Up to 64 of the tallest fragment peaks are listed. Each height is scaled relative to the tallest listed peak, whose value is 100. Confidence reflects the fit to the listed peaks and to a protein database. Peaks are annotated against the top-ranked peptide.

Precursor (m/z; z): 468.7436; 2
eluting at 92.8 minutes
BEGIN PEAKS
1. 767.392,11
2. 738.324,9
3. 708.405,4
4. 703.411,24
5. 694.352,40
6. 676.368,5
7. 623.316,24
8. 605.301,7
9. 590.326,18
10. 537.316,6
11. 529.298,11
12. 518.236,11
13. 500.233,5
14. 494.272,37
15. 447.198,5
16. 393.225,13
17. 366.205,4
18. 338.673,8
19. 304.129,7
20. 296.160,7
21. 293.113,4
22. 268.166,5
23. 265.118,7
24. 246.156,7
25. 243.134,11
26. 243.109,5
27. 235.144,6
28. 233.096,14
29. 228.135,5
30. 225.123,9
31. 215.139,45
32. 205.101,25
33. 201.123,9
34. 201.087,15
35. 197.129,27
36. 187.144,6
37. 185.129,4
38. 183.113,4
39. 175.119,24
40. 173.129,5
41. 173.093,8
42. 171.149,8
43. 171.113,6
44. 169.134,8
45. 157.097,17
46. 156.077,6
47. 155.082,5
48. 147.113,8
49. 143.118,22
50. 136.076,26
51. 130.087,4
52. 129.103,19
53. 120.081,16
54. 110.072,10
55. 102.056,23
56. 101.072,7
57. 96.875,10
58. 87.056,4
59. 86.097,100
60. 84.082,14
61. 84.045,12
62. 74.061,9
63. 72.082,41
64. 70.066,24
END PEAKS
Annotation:
175.119 → y1 +R
246.156 → y2 +A
393.225 → y3 +F
494.272 → y4 +T
623.316 → y5 +E
694.352 → y6 +A
243.134 → b2 +EL
605.301 → y5-H2O
338.673 → y6-H2O++
225.123 → b2-H2O
296.160 → b3-H2O
102.056 → a1
215.139 → a2
173.093 → internal-AE-CO
185.129 → internal-LA
201.087 → internal-AE
74.061 → Imm-T
84.045 → Imm-E-H2O
86.097 → Imm-L/I
120.081 → Imm-F
Call: ELAETFAR
Assignment confidence: 99%
Monoisotopic mass: 935.4712 Da
Share of listed intensity explained: 47%
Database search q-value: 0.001

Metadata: Experimental condition: organism: Synechococcus; treatment: cyanophage infection. The proteins had been digested by trypsin. Spectra from Q Exactive, fragmentation method HCD.